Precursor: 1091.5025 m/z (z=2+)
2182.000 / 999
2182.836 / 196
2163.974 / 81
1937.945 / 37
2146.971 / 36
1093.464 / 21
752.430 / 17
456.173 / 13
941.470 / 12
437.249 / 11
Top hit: EDGPGSNQGPFNTETTLVYR, probability 0.60
Measured neutral mass: 2180.990 Da
Peak assignments: y(3) at 437.249, b(5) at 456.173, y(6) at 752.430, y(18) at 1937.945, precursor at 2182.000

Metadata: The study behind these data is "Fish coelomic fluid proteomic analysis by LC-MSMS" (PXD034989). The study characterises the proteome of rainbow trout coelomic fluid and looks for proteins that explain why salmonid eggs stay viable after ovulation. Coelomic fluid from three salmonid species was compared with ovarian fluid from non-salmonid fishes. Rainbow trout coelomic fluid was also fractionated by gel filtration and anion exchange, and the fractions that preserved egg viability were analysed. The proteins underwent trypsin digestion. MS used: timsTOF Pro.